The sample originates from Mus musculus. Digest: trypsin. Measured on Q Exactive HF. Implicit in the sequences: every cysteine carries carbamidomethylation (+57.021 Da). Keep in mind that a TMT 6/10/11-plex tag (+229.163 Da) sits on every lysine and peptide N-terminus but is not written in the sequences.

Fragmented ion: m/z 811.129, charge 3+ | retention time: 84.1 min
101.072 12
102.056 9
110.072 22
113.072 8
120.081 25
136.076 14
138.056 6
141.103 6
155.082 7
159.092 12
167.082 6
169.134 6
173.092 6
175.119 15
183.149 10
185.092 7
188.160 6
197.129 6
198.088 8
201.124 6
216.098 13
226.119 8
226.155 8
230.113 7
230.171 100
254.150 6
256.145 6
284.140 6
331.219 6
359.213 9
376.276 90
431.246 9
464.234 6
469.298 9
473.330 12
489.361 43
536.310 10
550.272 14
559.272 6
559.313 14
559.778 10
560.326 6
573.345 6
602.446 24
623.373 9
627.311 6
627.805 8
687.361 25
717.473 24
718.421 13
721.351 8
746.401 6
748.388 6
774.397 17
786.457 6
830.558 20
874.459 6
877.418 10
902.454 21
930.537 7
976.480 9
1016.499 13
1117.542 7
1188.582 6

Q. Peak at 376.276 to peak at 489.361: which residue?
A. The difference is 113.085, which corresponds to leucine or isoleucine (L/I), residue mass 113.084.

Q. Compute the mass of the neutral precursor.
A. The expression (m/z − 1.00728) × 3 evaluates to 2430.365 Da.

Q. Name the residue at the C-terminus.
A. K (lysine).

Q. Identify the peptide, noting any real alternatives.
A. SGGQQSQNTATAGAILDILK
Confidence: firm

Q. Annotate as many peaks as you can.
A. {"101.072": "Q immonium", "230.113": "internal-TAG", "230.171": "tag ion", "376.276": "y_1", "431.246": "b_3", "489.361": "y_2", "602.446": "y_3", "687.361": "b_5", "717.473": "y_4", "746.401": "a_6", "774.397": "b_6", "830.558": "y_5", "874.459": "a_7", "902.454": "b_7", "1016.499": "b_8", "1117.542": "b_9", "1188.582": "b_10"}

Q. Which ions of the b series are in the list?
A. b3, b5, b6, b7, b8, b9 and b10.

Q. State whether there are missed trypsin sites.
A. No site was missed.